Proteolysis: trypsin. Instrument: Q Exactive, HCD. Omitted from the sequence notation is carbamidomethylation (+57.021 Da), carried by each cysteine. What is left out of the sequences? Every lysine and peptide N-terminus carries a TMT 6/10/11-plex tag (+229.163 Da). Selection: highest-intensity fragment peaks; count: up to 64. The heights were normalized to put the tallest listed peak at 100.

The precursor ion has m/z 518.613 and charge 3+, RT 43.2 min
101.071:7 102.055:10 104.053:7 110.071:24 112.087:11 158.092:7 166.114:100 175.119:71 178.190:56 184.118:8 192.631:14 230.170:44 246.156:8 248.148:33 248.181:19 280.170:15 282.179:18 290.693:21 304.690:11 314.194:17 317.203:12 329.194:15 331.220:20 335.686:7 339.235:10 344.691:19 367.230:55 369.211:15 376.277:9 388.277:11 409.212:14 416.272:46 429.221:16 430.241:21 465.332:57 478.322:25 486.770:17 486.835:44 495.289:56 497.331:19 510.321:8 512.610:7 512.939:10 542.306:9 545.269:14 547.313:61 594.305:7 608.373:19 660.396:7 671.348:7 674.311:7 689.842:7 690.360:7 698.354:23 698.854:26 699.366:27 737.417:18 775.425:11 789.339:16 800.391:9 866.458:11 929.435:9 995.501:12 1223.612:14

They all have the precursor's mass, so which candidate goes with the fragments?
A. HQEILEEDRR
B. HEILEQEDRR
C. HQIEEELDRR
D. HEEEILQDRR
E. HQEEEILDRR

C, that is, HQIEEELDRR.

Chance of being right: 99%
Identified fragments: 175.119 (y1); 331.220 (y2); 166.114 (y2^2); 280.170 (y4^2); 344.691 (y5^2); 409.212 (y6^2); 594.305 (y9^2); 367.230 (b1); 184.118 (b1^2); 495.289 (b2); 248.148 (b2^2); 608.373 (b3); 304.690 (b3^2); 737.417 (b4); 369.211 (b4^2); 866.458 (b5); 995.501 (b6); 1223.612 (b8); 690.360 (b9^2); 158.092 (y1-NH3); 314.194 (y2-NH3); 429.221 (y3-NH3); 542.306 (y4-NH3); 671.348 (y5-NH3); 335.686 (y5-H2O^2); 800.391 (y6-NH3); 929.435 (y7-NH3); 339.235 (a1); 512.610 (p-H2O^3); 512.939 (p-NH3^3); 101.071 (Q immonium); 102.055 (E immonium); 110.071 (H immonium); 112.087 (R-NH3 immonium); 230.170 (cleaved tag)